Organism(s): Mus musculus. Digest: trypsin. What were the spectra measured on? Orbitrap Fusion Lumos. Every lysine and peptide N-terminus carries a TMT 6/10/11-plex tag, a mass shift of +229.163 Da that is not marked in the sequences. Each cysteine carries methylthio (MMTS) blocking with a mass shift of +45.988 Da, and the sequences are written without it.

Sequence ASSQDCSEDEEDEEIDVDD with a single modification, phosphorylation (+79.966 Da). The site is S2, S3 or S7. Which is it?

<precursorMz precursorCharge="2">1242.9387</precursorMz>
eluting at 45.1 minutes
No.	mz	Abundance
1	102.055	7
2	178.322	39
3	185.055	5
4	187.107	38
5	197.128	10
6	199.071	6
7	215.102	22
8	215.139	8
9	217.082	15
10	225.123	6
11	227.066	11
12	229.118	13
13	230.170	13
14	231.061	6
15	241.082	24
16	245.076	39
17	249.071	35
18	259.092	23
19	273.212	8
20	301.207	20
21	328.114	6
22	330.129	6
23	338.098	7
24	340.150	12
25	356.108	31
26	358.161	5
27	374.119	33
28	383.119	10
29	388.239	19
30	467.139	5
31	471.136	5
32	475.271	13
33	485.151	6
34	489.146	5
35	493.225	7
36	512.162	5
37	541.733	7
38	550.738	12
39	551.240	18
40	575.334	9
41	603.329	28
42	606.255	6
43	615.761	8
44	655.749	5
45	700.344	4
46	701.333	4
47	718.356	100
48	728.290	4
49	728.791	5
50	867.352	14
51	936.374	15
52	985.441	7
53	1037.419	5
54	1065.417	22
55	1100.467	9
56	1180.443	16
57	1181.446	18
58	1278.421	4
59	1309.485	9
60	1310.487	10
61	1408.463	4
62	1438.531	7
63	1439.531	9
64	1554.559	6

So it is S7: ASSQDCS[Phospho]EDEEDEEIDVDD. Ion(s) b4 at 603.329, b5 at 718.356 and b6 at 867.352: match for S7, no match for S3. b2 at 388.239, b4 at 603.329 and b5 at 718.356 can be matched with the modification on S7, but not with it on S2.

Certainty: confident
What each peak is:
ion	m/z
E immonium	102.055
whole tag	230.170
y2-H2O	231.061
y2	249.071
a1	273.212
b1	301.207
y3-H2O	330.129
int(EID-H2O)	340.150
int(EDE-H2O)	356.108
int(EID)	358.161
int(EDE)	374.119
b2	388.239
b3	475.271
int(DEED)	489.146
a4	575.334
b4	603.329
b5-H2O	700.344
b5-NH3	701.333
b5	718.356
b6	867.352
b7-H3PO4	936.374
b8-H3PO4	1065.417
b9-H3PO4	1180.443
b9-H3PO4 iso1	1181.446
b9	1278.421
b10-H3PO4	1309.485
b10-H3PO4 iso1	1310.487
b11-H3PO4	1438.531
b11-H3PO4 iso1	1439.531